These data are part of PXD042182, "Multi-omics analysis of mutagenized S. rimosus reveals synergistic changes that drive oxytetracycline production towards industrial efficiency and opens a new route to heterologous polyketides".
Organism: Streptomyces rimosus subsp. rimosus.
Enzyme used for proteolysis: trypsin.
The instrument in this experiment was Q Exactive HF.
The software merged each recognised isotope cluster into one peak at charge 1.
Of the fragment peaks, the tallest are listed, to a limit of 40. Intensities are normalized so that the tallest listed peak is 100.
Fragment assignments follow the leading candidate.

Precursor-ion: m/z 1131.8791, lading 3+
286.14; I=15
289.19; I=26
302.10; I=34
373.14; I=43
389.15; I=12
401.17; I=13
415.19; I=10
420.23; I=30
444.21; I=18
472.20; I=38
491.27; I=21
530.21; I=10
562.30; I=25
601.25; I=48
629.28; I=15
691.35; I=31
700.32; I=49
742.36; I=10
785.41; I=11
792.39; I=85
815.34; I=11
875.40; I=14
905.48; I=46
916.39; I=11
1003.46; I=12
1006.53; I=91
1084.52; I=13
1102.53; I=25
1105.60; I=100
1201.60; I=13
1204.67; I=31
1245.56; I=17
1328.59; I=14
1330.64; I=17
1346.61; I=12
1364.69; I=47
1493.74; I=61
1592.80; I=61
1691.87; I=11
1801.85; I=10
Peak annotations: 289.19 is y3, 420.23 is y4, 491.27 is y5, 562.30 is y6, 691.35 is y7, 792.39 is y8, 905.48 is y9, 1006.53 is y10, 1105.60 is y11, 1204.67 is y12, 1364.69 is y13, 1493.74 is y14, 1592.80 is y15, 1691.87 is y16, 302.10 is b3, 373.14 is b4, 472.20 is b5, 601.25 is b6, 700.32 is b7, 815.34 is b8, 916.39 is b9, 1245.56 is b12, 1801.85 is b17, 1328.59 is b13-H2O, 444.21 is a5, 286.14 is DAV internal, 389.15 is VEC[Carbamidomethyl] internal, 401.17 is DDAV internal, 415.19 is DAVE internal
Interpretation: ADDAVEVDTTDLTLDQVVEC[Carbamidomethyl]VVTLTEAAMAAK, 99%
Formula: C142H237N35O56S2
Calculated monoisotopic mass: 3392.6215 Da
Matched intensity: 87%
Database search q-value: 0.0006
Source protein: Cytidylate kinase (cmk, A0ABY3ZAQ7)
Location: 203-234
Protein's organism: Streptomyces rimosus
Residues whose order the peaks leave open: A1-D3, T10-L12, T13-Q16, A30-K32